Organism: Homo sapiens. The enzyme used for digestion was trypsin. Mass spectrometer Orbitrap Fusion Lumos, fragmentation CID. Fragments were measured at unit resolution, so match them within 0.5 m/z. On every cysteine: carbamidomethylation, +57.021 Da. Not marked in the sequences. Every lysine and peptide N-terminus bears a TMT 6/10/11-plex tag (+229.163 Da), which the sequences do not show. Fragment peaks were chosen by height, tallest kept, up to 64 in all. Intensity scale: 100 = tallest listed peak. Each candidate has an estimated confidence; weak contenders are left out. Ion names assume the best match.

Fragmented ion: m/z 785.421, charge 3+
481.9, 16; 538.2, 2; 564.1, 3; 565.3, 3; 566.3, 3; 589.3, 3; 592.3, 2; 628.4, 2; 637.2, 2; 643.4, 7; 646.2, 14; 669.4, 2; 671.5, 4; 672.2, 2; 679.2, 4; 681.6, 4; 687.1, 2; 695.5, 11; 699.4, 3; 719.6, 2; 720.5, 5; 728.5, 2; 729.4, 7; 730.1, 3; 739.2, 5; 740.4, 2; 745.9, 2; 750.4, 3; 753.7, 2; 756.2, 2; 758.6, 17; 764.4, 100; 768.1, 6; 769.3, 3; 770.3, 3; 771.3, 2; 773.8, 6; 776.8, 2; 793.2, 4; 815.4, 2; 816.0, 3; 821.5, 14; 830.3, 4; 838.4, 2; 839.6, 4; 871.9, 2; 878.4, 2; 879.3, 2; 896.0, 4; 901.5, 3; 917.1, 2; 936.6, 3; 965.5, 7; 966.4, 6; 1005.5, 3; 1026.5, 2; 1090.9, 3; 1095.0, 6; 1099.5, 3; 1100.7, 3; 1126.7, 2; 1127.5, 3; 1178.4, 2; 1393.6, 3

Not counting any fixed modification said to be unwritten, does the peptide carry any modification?
Modified: yes (oxidation on M14).

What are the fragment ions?
m/z 481.9: b(4)++
m/z 646.2: b(7)++
m/z 695.5: b(8)++
m/z 965.5: y(8)

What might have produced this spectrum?
KMEDLTNVSSLLNM(+15.99)ER
How sure: 99%

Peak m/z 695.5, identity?
The ion b(8)++ gives the peak at m/z 695.5; it corresponds to the first 8 residues (KMEDLTNV), charge 2+.

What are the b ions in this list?
b4, b7 and b8.

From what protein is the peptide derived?
Centromere protein Q (CENPQ, Q7L2Z9), residues 130 to 145.

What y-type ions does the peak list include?
y8.